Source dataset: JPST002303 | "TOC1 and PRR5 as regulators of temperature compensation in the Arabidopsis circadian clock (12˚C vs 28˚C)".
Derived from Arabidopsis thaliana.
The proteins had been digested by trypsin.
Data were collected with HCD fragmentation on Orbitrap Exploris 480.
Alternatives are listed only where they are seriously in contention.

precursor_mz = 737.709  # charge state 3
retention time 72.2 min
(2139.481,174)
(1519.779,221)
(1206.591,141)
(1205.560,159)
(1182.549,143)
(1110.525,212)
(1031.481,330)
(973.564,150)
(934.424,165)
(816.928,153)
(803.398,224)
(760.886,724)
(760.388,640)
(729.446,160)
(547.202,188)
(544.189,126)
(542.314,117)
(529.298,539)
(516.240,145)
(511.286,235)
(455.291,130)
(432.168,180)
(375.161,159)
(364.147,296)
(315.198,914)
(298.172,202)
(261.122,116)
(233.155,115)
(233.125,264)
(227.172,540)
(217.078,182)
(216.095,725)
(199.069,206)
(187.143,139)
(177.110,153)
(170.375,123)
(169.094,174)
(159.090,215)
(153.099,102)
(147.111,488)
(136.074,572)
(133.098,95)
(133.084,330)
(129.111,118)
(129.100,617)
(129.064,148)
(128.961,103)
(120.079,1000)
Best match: TNTDFLPYNGDGFKVQVPAK 0.90
Mods: none
Formula: C101H151N25O31
Share of listed intensity explained: 59%
Cleavages seen: 7 of 19
Source protein: Oxygen-evolving enhancer protein 2-1, chloroplastic (PSBP1, Q42029)
Protein positions: 91-110
Precursor neutral mass: 2210.105 Da
Order not shown by the fragments: T1-N2, T3-D4, P7-D11, G12-V17, P18-A19
Annotated peaks:
120.079	imm F
315.198	y3
216.095	b2
760.886	y14^2+i
760.388	y14^2
129.100	y1-H2O
136.074	imm Y
147.111	y1
364.147	TDF internal
1519.779	y14
199.069	b2-NH3
298.172	y3-NH3
217.078	TD internal
432.168	b4
169.094	PA internal
934.424	b8-H2O
375.161	PYN internal
816.928	y15^2
973.564	y9
455.291	KVQV internal